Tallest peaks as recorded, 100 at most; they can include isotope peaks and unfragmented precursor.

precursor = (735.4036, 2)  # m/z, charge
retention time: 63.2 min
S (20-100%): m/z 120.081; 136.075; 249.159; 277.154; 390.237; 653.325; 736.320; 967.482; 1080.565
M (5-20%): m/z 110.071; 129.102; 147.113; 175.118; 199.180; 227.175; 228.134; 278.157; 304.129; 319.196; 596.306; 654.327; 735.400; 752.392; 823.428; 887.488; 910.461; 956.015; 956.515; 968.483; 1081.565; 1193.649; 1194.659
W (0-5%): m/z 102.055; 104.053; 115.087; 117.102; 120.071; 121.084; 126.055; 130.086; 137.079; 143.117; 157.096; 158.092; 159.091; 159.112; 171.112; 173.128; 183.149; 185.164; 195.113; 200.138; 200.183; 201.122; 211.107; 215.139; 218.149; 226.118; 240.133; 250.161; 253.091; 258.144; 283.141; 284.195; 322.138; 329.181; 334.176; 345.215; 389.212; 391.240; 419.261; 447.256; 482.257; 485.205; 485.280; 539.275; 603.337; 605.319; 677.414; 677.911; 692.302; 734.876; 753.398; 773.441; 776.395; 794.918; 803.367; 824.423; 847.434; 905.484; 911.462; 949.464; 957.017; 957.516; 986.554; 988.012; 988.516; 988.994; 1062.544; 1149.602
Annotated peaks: 147.113: y_1 +K; 218.149: y_2 +A; 319.196: y_3 +T; 482.257: y_4 +Y; 539.275: y_5 +G; 596.306: y_6 +G; 653.325: y_7 +G; 752.392: y_8 +V; 823.428: y_9 +A; 910.461: y_10 +S; 967.482: y_11 +G; 1080.565: y_12 +L; 1193.649: y_13 +I; 277.154: b_2 +YL; 390.237: b_3 +I; 129.102: y_1-H2O; 130.086: y_1-NH3; 200.138: y_2-H2O; 201.122: y_2-NH3; 949.464: y_11-H2O; 249.159: a_2; 735.400: precursor^2; 143.117: int. LG-CO; 157.096: int. VG; 171.112: int. LG; 199.180: int. LI-CO; 227.175: int. LI; 228.134: int. AVG; 240.133: int. LGS-H2O; 258.144: int. LGS; 284.195: int. ILG; 304.129: int. GYT-H2O; 322.138: int. GYT; 329.181: int. LGSA; 136.075: imm(Y); 137.079: imm(Y)+i; 200.183: int. LI-CO+i; 250.161: a_2+i; 278.157: b_2+i; 391.240: b_3+i; 654.327: y_7+i; 753.398: y_8+i; 911.462: y_10+i; 968.483: y_11+i; 1081.565: y_12+i; 1194.659: y_13+i
Putative peptide: YLILGSAVGGGYTAK
Conf.: high
Mods: none; Calculated monoisotopic mass: 1468.7926 Da; Precursor mass error: +0.0 ppm; Cleavages seen: 13 of 14; Taxon: Homo sapiens; Observed mass: 1468.793 Da

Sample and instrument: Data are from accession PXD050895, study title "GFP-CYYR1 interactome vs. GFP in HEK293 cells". The biological material was derived from Homo sapiens. Sample details: strain: HEK293; material: cell lysate; extract: GFP-Trap affinity pull-down. Proteins were digested with trypsin. Acquired on Q Exactive HF-X with HCD.